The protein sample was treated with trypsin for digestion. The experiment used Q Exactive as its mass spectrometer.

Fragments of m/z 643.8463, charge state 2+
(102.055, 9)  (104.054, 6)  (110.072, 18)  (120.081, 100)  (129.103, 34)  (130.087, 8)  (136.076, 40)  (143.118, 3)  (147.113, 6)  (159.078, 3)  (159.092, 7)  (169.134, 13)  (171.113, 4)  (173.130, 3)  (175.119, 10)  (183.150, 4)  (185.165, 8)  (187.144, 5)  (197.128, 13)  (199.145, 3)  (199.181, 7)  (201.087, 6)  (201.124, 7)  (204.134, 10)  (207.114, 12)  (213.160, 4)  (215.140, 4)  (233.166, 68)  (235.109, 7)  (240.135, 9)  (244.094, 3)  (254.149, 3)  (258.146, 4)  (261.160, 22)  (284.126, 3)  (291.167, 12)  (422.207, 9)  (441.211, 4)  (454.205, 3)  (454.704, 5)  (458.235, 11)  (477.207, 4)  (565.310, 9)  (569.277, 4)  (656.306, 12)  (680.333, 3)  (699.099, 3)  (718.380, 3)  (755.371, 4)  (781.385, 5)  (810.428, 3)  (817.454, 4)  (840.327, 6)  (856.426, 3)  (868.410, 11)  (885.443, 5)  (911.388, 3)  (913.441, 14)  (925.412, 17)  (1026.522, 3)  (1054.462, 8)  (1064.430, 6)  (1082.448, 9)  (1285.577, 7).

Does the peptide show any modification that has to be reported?
No modification to report.

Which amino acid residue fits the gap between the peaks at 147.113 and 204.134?
Delta = 57.021; match: glycine (G) (residue mass 57.021).

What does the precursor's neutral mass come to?
1285.678 Da, the result of (m/z minus 1.00728) times 2.

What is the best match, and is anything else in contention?
LFLGTVSFMSGK [very strong, 99%]

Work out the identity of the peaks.
- 104.054: Imm-M
- 120.081: Imm-F
- 129.103: y1-H2O
- 130.087: y1-NH3
- 143.118: internal LG-CO
- 147.113: y1
- 159.078: internal GT
- 171.113: internal LG
- 173.130: internal TV-CO
- 201.124: internal TV
- 204.134: y2
- 207.114: internal SF-CO
- 233.166: a2
- 235.109: internal SF
- 240.135: internal GTV-H2O
- 258.146: internal GTV
- 261.160: b2
- 291.167: y3
- 422.207: y4
- 569.277: y5
- 656.306: y6
- 755.371: y7
- 856.426: y8
- 913.441: y9
- 1026.522: y10

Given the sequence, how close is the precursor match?
Calculated m/z 643.8443 implies an error of +3.1 ppm.